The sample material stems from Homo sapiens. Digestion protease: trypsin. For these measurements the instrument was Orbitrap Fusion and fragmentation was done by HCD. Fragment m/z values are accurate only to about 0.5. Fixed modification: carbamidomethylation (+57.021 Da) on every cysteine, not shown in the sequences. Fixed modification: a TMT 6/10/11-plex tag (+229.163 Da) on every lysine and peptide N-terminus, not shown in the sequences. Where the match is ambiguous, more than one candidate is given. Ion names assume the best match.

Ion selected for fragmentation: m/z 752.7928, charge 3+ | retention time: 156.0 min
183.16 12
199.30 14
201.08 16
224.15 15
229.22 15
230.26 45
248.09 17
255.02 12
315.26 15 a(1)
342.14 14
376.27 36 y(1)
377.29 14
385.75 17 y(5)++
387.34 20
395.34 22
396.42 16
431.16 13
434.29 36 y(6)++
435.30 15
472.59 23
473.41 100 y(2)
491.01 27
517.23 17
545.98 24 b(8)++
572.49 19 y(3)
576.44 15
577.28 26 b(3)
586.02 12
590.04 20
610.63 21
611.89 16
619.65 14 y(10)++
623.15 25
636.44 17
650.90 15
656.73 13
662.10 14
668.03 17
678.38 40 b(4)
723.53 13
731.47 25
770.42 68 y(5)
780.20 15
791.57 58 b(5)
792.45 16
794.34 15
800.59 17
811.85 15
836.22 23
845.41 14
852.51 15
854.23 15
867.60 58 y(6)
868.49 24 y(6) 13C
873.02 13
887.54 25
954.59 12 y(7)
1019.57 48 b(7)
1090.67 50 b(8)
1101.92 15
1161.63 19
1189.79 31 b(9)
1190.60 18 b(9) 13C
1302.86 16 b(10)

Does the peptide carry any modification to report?
No.

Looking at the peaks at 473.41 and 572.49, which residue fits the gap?
Taking the difference yields 99.08, in agreement with valine (V), residue mass 99.07.

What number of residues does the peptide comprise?
17 residues long.

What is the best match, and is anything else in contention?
{"ISFTILDAVISPPTVPK": "99%"}